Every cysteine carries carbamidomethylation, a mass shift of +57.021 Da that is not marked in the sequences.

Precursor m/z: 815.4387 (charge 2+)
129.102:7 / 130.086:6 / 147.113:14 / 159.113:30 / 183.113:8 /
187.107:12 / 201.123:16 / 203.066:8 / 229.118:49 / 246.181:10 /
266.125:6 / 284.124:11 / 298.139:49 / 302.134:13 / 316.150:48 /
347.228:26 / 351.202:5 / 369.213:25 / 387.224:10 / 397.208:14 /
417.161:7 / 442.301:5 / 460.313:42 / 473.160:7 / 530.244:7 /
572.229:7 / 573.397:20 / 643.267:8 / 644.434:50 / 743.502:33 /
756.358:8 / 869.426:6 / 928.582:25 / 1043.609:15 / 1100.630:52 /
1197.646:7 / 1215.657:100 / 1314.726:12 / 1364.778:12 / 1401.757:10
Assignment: LDSVDGDNAVAILTVK (99%)
PTMs: none
Mass error: +0.4 ppm
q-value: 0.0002
Source protein: Putative beta-hydroxyacyl-(Acyl-carrier-protein) dehydratase (PBR_1717, D8DVZ6)
Observed mass: 1628.863 Da
Residues the ladder does not order: L1-D2, N8-A9
Assigned peaks: 129.102 -> y1-H2O, 130.086 -> y1-NH3, 147.113 -> y1, 159.113 -> int SV-CO, 187.107 -> int SV, 201.123 -> a2, 203.066 -> int DS, 229.118 -> b2, 246.181 -> y2, 284.124 -> int DSV-H2O, 298.139 -> b3-H2O, 302.134 -> int DSV, 316.150 -> b3, 347.228 -> y3, 397.208 -> b4-H2O, 417.161 -> int DSVD, 442.301 -> y4-H2O, 460.313 -> y4, 530.244 -> b5, 573.397 -> y5, 644.434 -> y6, 743.502 -> y7, 928.582 -> y9, 1043.609 -> y10, 1100.630 -> y11, 1197.646 -> y12-H2O, 1215.657 -> y12, 1314.726 -> y13, 1401.757 -> y14

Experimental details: The material is from Segatella baroniae B14. Experimental condition: strain: B14; material: cells; medium: M2-B. The peptides come from proteins digested with trypsin. Precursors were fragmented using HCD; instrument: Q Exactive HF.